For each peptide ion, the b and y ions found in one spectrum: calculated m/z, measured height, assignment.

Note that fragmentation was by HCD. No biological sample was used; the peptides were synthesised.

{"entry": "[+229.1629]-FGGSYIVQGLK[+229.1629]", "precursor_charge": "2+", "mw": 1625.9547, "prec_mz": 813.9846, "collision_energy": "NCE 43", "mass": [376.276, 377.239, 434.260, 489.360, 491.282, 546.381, 578.314, 674.440, 741.377, 773.508, 854.461, 886.592, 953.529, 1049.656, 1081.588, 1136.688, 1138.609, 1193.709, 1250.731, 1251.693], "RelativeIntensity": [72, 39, 19, 16, 24, 51, 69, 28, 100, 24, 57, 6, 22, 3, 12, 1, 8, 1, 4, 2], "label": ["y1", "b1", "b2", "y2", "b3", "y3", "b4", "y4", "b5", "y5", "b6", "y6", "b7", "y7", "b8", "y8", "b9", "y9", "y10", "b10"]}

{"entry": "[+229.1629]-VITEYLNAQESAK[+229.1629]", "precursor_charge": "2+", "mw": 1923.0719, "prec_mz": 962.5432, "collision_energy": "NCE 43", "mass": [329.239, 376.276, 442.323, 447.313, 534.345, 543.370, 663.387, 672.413, 791.446, 835.476, 862.483, 976.526, 1062.603, 1089.610, 1133.640], "RelativeIntensity": [100, 41, 42, 15, 30, 31, 14, 61, 9, 31, 9, 9, 9, 5, 3], "label": ["b1", "y1", "b2", "y2", "y3", "b3", "y4", "b4", "y5", "b5", "y6", "y7", "b7", "y8", "b8"]}

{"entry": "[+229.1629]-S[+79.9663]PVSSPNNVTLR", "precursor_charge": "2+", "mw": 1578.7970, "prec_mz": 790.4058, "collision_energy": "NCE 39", "mass": [175.119, 288.203, 389.251, 397.169, 488.319, 593.290, 602.362, 716.405, 813.458, 900.490, 978.450, 987.522, 1086.590, 1183.643], "RelativeIntensity": [100, 16, 17, 97, 11, 16, 19, 5, 50, 25, 3, 52, 17, 100], "label": ["y1", "y2", "y3", "b1", "y4", "b3", "y5", "y6", "y7", "y8", "b7", "y9", "y10", "y11"]}

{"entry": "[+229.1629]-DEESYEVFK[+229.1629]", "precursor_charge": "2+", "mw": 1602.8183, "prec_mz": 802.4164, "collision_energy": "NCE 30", "mass": [345.197, 376.276, 474.240, 523.344, 603.282, 622.413, 690.314, 751.455, 853.378, 914.518, 982.420, 1001.551, 1081.489, 1130.593, 1228.557, 1259.636], "RelativeIntensity": [68, 100, 52, 90, 69, 70, 40, 40, 36, 24, 95, 50, 68, 26, 41, 23], "label": ["b1", "y1", "b2", "y2", "b3", "y3", "b4", "y4", "b5", "y5", "b6", "y6", "b7", "y7", "b8", "y8"]}

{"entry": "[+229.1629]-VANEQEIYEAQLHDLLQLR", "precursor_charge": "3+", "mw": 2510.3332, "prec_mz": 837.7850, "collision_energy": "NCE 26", "mass": [447.761, 603.851, 642.430, 757.457, 894.516, 900.462, 935.463, 1007.600, 1013.547], "RelativeIntensity": [25, 25, 25, 50, 100, 75, 25, 25, 75], "label": ["y7++", "y10++", "y5", "y6", "y7", "b6", "b14++", "y8", "b7"]}

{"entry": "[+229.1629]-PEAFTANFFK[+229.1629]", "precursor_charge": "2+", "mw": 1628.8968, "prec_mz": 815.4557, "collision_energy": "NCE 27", "mass": [376.276, 456.266, 523.344, 527.303, 670.413, 674.371, 775.419, 784.456, 846.456, 855.493, 956.540, 960.499, 1103.609, 1107.567, 1174.646], "RelativeIntensity": [100, 97, 56, 87, 34, 69, 43, 68, 36, 46, 60, 29, 53, 22, 45], "label": ["y1", "b2", "y2", "b3", "y3", "b4", "b5", "y4", "b6", "y5", "y6", "b7", "y7", "b8", "y8"]}

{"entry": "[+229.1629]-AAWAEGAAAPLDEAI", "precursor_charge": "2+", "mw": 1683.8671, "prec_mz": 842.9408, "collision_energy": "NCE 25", "mass": [203.139, 372.244, 447.209, 558.324, 629.361, 657.345, 728.383, 758.403, 815.425, 886.462, 957.499, 1028.536, 1238.673, 1353.700], "RelativeIntensity": [2, 1, 2, 3, 4, 47, 13, 7, 5, 12, 27, 100, 4, 2], "label": ["y2", "b2", "y4", "b3", "b4", "y6", "y7", "b5", "b6", "b7", "b8", "b9", "b11", "b12"]}

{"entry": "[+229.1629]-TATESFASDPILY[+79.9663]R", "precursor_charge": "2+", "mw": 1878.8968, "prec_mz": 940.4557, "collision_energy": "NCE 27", "mass": [175.119, 331.218, 402.255, 418.149, 503.303, 531.233, 632.345, 719.377, 741.370, 856.396, 866.446, 937.483, 943.428, 1014.466, 1024.515, 1139.542, 1161.534, 1248.566, 1349.679, 1377.609, 1478.656, 1549.693, 1705.792], "RelativeIntensity": [7, 6, 6, 4, 4, 3, 10, 5, 100, 3, 6, 6, 5, 5, 3, 70, 2, 5, 3, 2, 3, 3, 1], "label": ["y1", "b1", "b2", "y2", "b3", "y3", "b4", "b5", "y5", "y6", "b6", "b7", "y7", "y8", "b8", "b9", "y9", "y10", "b11", "y11", "y12", "y13", "b13"]}

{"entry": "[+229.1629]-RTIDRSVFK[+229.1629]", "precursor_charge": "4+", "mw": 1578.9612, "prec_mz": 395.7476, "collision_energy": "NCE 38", "mass": [193.639, 244.163, 262.176, 291.182, 300.705, 320.193, 353.215, 358.219, 365.224, 376.276, 386.271, 402.238, 433.276, 436.269, 479.785, 487.319, 490.790, 523.344, 529.319, 547.332, 597.856, 602.854, 622.413, 709.445, 715.430], "RelativeIntensity": [12, 6, 4, 26, 4, 6, 3, 40, 1, 100, 3, 4, 18, 9, 2, 1, 17, 61, 2, 8, 7, 5, 6, 5, 4], "label": ["b1++", "b2++", "y2++", "b5+++", "b3++", "b6+++", "b7+++", "b4++", "y7+++", "y1", "b1", "b8+++", "y5++", "b5++", "b6++", "b2", "y6++", "y2", "b7++", "y7++", "y8++", "b8++", "y3", "y4", "b4"]}

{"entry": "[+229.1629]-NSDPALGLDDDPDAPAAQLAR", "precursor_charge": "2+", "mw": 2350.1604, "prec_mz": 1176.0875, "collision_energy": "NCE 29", "mass": [175.119, 344.213, 431.245, 546.272, 558.336, 643.325, 714.362, 726.426, 797.463, 827.446, 884.468, 997.552, 1009.543, 1124.569, 1227.605, 1239.596, 1342.632, 1354.623, 1467.707, 1524.729, 1554.712, 1625.749, 1637.813, 1805.903], "RelativeIntensity": [5, 7, 5, 100, 2, 2, 11, 9, 62, 14, 5, 5, 96, 16, 12, 11, 45, 4, 2, 11, 16, 4, 4, 32], "label": ["y1", "b1", "b2", "b3", "y5", "b4", "b5", "y7", "y8", "b6", "b7", "b8", "y10", "y11", "b10", "y12", "b11", "y13", "y14", "y15", "b13", "b14", "y16", "y18"]}

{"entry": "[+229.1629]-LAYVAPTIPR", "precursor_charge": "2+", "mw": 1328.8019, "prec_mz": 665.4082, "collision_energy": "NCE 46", "mass": [175.119, 272.172, 343.254, 385.256, 414.291, 486.303, 577.355, 583.356, 654.393, 676.423, 747.460, 753.462, 844.513, 916.525, 945.561, 987.562], "RelativeIntensity": [38, 46, 58, 7, 77, 2, 100, 14, 9, 60, 43, 5, 1, 5, 3, 8], "label": ["y1", "y2", "b1", "y3", "b2", "y4", "b3", "y5", "y6", "b4", "b5", "y7", "b6", "y8", "b7", "y9"]}

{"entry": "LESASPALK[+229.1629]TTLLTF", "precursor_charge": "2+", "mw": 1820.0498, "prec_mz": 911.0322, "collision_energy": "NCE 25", "mass": [166.086, 243.134, 267.134, 330.166, 488.235, 664.885, 667.418, 710.934, 721.427, 777.969, 789.969, 828.493, 1052.655, 1126.667, 1333.829, 1420.861], "RelativeIntensity": [16, 32, 46, 26, 33, 26, 65, 20, 57, 28, 18, 53, 28, 20, 100, 22], "label": ["y1", "b2", "y2", "b3", "b5", "b11++", "y10++", "y11++", "b12++", "b13++", "y13++", "b14++", "y7", "b9", "y10", "y11"]}